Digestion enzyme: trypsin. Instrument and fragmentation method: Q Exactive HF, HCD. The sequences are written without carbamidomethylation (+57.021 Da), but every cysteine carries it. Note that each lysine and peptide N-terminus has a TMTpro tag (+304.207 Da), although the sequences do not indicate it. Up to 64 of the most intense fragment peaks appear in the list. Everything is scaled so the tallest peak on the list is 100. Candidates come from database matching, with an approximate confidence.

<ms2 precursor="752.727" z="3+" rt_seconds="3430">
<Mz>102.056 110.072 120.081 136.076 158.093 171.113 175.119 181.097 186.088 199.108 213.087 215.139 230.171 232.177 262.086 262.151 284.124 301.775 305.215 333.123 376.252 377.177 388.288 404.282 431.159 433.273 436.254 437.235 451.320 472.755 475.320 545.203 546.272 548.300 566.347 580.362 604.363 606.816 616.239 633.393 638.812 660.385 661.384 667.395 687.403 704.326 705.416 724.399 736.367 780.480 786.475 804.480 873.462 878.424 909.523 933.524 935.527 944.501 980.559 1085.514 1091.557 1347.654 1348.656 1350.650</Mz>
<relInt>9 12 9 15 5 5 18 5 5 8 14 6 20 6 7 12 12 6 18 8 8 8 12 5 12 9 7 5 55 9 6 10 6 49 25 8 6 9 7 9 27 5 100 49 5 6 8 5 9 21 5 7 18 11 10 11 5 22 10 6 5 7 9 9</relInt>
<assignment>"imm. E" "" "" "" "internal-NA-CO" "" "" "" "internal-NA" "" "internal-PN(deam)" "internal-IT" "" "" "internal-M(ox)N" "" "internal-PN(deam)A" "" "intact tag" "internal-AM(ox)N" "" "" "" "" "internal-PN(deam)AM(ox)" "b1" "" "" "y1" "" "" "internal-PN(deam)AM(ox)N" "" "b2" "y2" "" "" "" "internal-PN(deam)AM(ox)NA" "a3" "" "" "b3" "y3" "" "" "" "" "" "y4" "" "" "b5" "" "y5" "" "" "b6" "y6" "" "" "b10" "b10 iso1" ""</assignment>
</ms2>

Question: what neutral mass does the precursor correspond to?
2255.159 Da, the result of (m/z minus 1.00728) times 3.

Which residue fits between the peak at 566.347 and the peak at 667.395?
The gap comes to 101.048. The residue that fits is threonine (T), residue mass 101.048.

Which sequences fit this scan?
QDLPN(deam)AM(ox)NAAEITDK
How sure: confident, 98%

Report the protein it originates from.
ADP-ribosylation factor 1 (ARF1, P36397), residues 128 to 142 (shared; other genes: 12).

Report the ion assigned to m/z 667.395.
Peak m/z 667.395 -> y3: the last 3 residues (TDK), charge 1+.

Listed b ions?
b1, b2, b3, b5, b6 and b10.

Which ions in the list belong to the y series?
y1, y2, y3, y4, y5 and y6.